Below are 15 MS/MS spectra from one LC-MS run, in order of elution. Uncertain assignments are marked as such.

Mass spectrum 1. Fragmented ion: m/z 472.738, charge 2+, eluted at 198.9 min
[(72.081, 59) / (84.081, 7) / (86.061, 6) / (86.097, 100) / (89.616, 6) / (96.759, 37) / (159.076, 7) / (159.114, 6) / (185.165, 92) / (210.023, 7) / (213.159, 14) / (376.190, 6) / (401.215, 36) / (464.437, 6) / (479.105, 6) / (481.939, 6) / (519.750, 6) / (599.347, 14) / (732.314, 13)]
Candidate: LVESDPER (90%)
Modifications: none
Calculated monoisotopic mass: 943.4611 Da
Neutral mass: 943.461 Da
Assigned peaks:
86.097 L/I immonium
185.165 a_2
72.081 V immonium
401.215 y_3
213.159 b_2
732.314 y_6

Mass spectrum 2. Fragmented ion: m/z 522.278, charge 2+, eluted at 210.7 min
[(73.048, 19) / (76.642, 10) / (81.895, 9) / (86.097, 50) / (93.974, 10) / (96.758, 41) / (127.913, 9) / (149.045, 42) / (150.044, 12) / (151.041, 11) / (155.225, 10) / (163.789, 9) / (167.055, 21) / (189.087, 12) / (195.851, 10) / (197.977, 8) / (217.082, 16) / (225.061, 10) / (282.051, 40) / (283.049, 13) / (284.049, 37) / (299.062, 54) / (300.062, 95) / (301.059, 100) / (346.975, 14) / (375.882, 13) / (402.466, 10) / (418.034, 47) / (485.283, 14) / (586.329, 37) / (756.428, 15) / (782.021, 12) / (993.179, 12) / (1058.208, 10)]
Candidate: SEAGITAAPAR (90%)
Modifications: none
Calculated monoisotopic mass: 1042.5407 Da
Neutral mass: 1042.541 Da
Assigned peaks:
86.097 L/I immonium
586.329 y_6
217.082 b_2
756.428 y_8
485.283 y_5
189.087 a_2

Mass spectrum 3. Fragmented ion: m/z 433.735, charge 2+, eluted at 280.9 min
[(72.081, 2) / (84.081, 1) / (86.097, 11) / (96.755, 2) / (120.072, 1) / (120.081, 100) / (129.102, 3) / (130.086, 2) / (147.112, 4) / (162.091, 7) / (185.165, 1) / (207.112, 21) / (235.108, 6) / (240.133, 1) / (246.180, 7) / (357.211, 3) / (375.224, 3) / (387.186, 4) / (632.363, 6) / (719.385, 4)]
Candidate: FSGSIEVK (99%)
Modifications: none
Calculated monoisotopic mass: 865.4545 Da
Neutral mass: 865.455 Da
Assigned peaks:
120.081 F immonium
207.112 a_2
86.097 L/I immonium
246.180 y_2
632.363 y_6
235.108 b_2
387.186 int GSIE
147.112 y_1
719.385 y_7
129.102 y_1-H2O
357.211 y_3-H2O
375.224 y_3
130.086 y_1-NH3
72.081 V immonium
84.081 K-NH3 immonium

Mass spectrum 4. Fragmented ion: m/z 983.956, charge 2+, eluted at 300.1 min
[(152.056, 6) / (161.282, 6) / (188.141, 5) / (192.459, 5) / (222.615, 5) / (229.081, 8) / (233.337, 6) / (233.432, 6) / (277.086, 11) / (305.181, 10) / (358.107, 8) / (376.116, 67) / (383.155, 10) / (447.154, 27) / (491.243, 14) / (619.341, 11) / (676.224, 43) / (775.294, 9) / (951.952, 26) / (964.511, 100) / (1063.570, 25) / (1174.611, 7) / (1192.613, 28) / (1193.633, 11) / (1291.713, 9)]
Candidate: [Acetyl]-GEM[Oxidation]ANDVEVPTFKGEGTK (99%)
Modifications: acetylation on the N-terminus and oxidation on M3
Calculated monoisotopic mass: 1965.8990 Da
Neutral mass: 1965.897 Da
Assigned peaks:
964.511 y_9
376.116 b_3
676.224 b_6
1192.613 y_11
447.154 b_4
951.952 prec-CH4SO(2+)
1063.570 y_10
491.243 y_5
277.086 int EM[Oxidation]
619.341 y_6
305.181 y_3
383.155 b_4-CH4SO
775.294 b_7
229.081 b_2
358.107 b_3-H2O
1174.611 y_11-H2O

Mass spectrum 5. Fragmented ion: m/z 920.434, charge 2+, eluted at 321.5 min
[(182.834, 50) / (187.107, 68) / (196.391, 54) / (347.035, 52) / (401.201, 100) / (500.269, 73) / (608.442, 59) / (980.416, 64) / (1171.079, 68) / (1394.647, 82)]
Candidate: VSVDVVNFGEDTSNTEK (90%)
Modifications: none
Calculated monoisotopic mass: 1838.8534 Da
Neutral mass: 1838.853 Da
Assigned peaks:
401.201 b_4
500.269 b_5
187.107 b_2
980.416 y_9

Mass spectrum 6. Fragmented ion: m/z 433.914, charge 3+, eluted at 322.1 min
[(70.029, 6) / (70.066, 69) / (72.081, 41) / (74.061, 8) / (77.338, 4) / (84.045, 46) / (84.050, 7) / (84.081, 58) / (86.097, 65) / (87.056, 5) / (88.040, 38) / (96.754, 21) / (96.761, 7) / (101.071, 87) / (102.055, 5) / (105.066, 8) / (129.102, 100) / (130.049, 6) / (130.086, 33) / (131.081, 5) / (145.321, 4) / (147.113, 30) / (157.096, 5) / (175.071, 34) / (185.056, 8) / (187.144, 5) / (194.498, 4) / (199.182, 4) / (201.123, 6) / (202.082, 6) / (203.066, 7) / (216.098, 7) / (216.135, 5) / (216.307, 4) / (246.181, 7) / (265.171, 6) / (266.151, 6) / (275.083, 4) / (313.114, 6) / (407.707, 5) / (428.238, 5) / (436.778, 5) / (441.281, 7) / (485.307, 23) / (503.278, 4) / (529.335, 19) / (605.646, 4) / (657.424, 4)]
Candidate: DSQPSKKPSVVK (99%)
Modifications: none
Calculated monoisotopic mass: 1298.7194 Da
Neutral mass: 1298.720 Da
Assigned peaks:
129.102 y_1-H2O
101.071 Q immonium
70.066 P immonium
84.081 K-NH3 immonium
84.045 Q-NH3 immonium
72.081 V immonium
88.040 a_1
175.071 a_2
130.086 y_1-NH3
147.113 y_1
485.307 y_9(2+)
529.335 y_5
185.056 b_2-H2O
74.061 y_1(2+)
216.098 int SQ
441.281 int PSKK
246.181 y_2
203.066 b_2
313.114 b_3-H2O
265.171 y_5(2+)
428.238 prec-NH3(3+)
436.778 y_8(2+)
216.135 int SK
657.424 y_6

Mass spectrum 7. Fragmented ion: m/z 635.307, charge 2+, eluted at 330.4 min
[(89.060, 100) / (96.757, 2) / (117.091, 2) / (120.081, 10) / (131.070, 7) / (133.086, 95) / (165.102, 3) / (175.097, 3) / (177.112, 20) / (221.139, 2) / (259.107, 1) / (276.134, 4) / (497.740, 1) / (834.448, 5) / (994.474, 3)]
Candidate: FQC[Carbamidomethyl]PSFSQIR (60%)
Neutral mass: 1268.599 Da
Assigned peaks:
120.081 F immonium
834.448 y_7
276.134 b_2
994.474 y_8
259.107 b_2-NH3
497.740 y_8(2+)

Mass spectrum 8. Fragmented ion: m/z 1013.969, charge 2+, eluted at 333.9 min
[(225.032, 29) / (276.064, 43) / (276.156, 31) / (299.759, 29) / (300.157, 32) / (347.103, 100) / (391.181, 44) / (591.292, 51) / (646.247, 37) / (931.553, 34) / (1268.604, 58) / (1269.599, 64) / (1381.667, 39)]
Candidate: IADC[Carbamidomethyl]GEITVDQSFSIDKE (90%)
Modifications: carbamidomethylation on C4
Calculated monoisotopic mass: 2025.9201 Da
Neutral mass: 2025.923 Da
Assigned peaks:
347.103 int ADC[Carbamidomethyl]
1269.599 y_11 isotope
1268.604 y_11
591.292 y_5
391.181 y_3
276.064 int DC[Carbamidomethyl]
1381.667 y_12
646.247 b_6
300.157 b_3
276.156 y_2

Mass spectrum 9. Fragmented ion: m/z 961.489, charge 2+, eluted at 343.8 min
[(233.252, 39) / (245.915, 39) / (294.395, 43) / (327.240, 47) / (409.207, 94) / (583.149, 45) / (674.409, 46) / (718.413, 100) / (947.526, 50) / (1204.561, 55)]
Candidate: KVVEESTSDTQPIVFDK (90%)
Modifications: none
Calculated monoisotopic mass: 1920.9680 Da
Neutral mass: 1920.963 Da
Assigned peaks:
718.413 y_6
409.207 y_3
1204.561 b_11
947.526 y_8
327.240 b_3

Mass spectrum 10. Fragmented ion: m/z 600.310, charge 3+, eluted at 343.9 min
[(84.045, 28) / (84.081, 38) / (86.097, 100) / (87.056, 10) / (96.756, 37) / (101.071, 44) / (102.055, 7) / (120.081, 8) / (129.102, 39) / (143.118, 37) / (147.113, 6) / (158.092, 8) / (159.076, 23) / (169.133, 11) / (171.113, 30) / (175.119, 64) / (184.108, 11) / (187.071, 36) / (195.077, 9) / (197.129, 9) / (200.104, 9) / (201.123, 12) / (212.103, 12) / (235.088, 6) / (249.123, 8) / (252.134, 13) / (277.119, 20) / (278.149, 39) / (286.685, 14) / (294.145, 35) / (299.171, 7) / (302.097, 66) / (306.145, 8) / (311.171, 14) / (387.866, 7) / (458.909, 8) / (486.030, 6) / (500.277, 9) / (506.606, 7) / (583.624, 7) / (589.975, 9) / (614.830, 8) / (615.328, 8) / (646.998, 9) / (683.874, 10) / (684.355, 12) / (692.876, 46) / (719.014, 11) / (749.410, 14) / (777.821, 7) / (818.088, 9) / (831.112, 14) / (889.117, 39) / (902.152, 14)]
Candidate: DADIGVAEANRDAGIRR (90%)
Modifications: none
Calculated monoisotopic mass: 1797.9082 Da
Neutral mass: 1797.908 Da
Assigned peaks:
86.097 L/I immonium
302.097 b_3
175.119 y_1
692.876 y_13(2+)
187.071 b_2
84.045 E-H2O immonium
159.076 a_2
286.685 y_5(2+)
749.410 y_14(2+)
684.355 y_13-NH3(2+)
683.874 y_13-H2O(2+)
87.056 N immonium
615.328 y_11(2+) isotope
614.830 y_11(2+)
158.092 y_1-NH3
102.055 E immonium

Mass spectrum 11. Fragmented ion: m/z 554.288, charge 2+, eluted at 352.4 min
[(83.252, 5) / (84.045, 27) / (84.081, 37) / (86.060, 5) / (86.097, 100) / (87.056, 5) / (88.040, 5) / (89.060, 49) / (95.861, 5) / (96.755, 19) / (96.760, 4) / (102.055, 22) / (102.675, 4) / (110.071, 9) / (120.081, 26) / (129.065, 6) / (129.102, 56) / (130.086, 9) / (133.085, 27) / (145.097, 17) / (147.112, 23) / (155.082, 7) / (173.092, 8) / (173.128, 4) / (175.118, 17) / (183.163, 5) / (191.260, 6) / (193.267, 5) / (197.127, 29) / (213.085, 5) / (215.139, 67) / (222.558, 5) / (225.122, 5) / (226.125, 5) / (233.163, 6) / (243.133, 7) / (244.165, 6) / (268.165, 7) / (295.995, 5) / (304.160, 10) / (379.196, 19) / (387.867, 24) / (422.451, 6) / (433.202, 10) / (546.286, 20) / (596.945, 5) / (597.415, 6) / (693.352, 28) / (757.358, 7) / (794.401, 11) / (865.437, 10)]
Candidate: ELATFLEER (99%)
Modifications: none
Calculated monoisotopic mass: 1106.5608 Da
Neutral mass: 1106.561 Da
Assigned peaks:
86.097 L/I immonium
215.139 a_2
693.352 y_5
84.045 E-H2O immonium
120.081 F immonium
102.055 a_1
546.286 y_4
175.118 y_1
145.097 int AT-CO
794.401 y_6
865.437 y_7
304.160 y_2
433.202 y_3
173.092 int AT
243.133 b_2
155.082 int AT-H2O
225.122 b_2-H2O

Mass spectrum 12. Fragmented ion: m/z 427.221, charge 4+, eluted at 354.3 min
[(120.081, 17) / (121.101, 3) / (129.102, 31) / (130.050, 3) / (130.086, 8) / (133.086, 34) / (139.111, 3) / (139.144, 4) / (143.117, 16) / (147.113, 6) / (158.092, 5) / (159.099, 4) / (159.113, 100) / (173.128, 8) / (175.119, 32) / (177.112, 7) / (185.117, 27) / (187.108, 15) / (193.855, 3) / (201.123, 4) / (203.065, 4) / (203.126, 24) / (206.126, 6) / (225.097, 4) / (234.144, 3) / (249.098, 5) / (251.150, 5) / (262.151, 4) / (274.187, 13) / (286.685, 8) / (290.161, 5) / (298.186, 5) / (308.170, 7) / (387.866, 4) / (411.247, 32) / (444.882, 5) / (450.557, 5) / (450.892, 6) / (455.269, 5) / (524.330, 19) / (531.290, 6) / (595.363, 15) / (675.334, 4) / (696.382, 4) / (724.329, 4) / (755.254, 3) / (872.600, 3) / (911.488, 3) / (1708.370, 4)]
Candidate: SVAVHSDVDSNALHVR (90%)
Modifications: none
Calculated monoisotopic mass: 1704.8543 Da
Neutral mass: 1704.855 Da
Assigned peaks:
159.113 a_2
411.247 y_3
175.119 y_1
524.330 y_4
595.363 y_5
187.108 b_2
274.187 y_2
308.170 int AVH
206.126 y_3(2+)
450.892 y_12(3+) isotope
251.150 int LH
450.557 y_12(3+)
298.186 y_5(2+)
158.092 y_1-NH3
203.065 int SD
225.097 int HS
675.334 y_12(2+)

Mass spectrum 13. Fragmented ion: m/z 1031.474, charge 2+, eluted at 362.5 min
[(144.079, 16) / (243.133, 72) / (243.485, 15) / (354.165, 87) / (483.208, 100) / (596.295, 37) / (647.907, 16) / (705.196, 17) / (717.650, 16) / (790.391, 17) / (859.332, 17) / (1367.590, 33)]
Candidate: [Gln->pyro-Glu]-QELEIVSGDDHIC[Carbamidomethyl]FTTSK (60%)
Neutral mass: 2060.933 Da
Assigned peaks:
483.208 b_4
354.165 b_3
243.133 int EL
596.295 b_5
1367.590 y_12

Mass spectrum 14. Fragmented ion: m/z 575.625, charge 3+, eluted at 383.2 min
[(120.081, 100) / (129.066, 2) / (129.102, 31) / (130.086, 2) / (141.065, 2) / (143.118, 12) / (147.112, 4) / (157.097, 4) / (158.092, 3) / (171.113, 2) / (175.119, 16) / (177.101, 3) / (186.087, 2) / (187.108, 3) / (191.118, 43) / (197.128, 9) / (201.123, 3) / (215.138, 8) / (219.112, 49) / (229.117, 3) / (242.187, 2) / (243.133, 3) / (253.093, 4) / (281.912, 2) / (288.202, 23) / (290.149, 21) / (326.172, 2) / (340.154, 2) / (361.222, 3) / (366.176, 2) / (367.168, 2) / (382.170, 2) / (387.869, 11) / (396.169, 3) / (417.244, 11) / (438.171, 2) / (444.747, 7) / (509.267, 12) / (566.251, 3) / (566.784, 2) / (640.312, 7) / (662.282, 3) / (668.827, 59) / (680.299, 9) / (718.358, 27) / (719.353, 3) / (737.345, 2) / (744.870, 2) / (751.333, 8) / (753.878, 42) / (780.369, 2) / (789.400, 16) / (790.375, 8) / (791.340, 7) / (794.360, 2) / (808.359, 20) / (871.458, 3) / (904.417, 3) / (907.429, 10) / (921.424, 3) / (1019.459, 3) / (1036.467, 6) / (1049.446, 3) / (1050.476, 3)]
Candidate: FAAVGFDESLRDELR (99%)
Modifications: none
Calculated monoisotopic mass: 1723.8529 Da
Neutral mass: 1723.853 Da
Assigned peaks:
120.081 F immonium
668.827 y_11(2+)
219.112 b_2
191.118 a_2
753.878 y_13(2+)
129.102 int VG-CO
718.358 y_12(2+)
288.202 y_2
290.149 b_3
175.119 y_1
789.400 y_14(2+)
143.118 int AV-CO
509.267 y_8(2+)
417.244 y_3
215.138 int EL-CO
444.747 y_7(2+)
640.312 y_10(2+)
157.097 int VG
158.092 y_1-NH3
201.123 int SL
243.133 int EL
871.458 y_7-NH3
566.784 y_9(2+)
744.870 y_13-H2O(2+)
171.113 int AV

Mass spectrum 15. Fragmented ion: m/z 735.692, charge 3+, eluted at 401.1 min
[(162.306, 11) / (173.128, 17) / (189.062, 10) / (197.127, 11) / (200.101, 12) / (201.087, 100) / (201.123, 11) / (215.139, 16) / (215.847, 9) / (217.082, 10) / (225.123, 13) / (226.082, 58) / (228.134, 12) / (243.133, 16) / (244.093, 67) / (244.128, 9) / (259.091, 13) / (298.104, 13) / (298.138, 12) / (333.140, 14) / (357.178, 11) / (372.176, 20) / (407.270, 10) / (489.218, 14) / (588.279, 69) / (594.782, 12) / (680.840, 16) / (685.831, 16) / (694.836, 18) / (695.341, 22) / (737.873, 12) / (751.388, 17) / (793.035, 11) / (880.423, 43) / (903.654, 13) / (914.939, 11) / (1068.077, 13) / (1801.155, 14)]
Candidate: KC[Carbamidomethyl]EAVKDELDSILEELNEA (90%)
Modifications: carbamidomethylation on C2
Calculated monoisotopic mass: 2204.0518 Da
Neutral mass: 2204.054 Da
Assigned peaks:
201.087 y_2-H2O
588.279 b_5
880.423 b_15(2+)
695.341 b_12(2+) isotope
372.176 int LEE
694.836 b_12(2+)
751.388 b_13(2+)
685.831 b_12-H2O(2+)
333.140 y_3
489.218 b_4
594.782 b_10(2+)
357.178 int ELN

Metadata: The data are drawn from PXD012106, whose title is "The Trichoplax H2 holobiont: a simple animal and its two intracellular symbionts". Material from Trichoplax sp. H2 was analysed. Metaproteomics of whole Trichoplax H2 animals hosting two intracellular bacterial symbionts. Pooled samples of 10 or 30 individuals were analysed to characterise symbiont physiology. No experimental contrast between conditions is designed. FASP digestion of pooled Trichoplax (10 or 30 animals), 0.8-3 ug peptide, nanoLC 75 cm C18 column with 460 min gradient, Q Exactive Plus. Proteins were cut into peptides with trypsin. The fragments were produced by HCD.